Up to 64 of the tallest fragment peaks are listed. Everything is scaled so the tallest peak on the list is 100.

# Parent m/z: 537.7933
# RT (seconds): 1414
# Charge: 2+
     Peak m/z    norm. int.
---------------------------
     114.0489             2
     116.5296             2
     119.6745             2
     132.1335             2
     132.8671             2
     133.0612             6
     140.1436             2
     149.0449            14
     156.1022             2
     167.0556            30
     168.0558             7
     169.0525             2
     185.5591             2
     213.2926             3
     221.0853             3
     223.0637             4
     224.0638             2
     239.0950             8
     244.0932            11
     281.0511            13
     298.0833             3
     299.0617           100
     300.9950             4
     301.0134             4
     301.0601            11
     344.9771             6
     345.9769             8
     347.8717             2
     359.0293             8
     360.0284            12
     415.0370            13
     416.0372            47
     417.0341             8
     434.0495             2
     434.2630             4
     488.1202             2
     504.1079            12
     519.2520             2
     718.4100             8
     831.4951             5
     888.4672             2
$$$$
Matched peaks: 434.2630 y3 | 718.4100 y6 | 831.4951 y7 | 244.0932 b2
Candidate: DQINAVSK(+72.02)K
Assignment confidence: less likely
Other candidates: DQINAVSKK(+72.02) - less likely
These differ only in where the modification sits.

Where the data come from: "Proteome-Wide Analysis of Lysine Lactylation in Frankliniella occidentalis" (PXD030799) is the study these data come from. The sample was prepared from Frankliniella sp. BIOUG14947-G11. Conditions of this sample: material: whole insect; extract: anti-lactyllysine immunoaffinity enrichment. Proteins were proteolysed with trypsin. Spectra were recorded on Q Exactive HF using HCD fragmentation.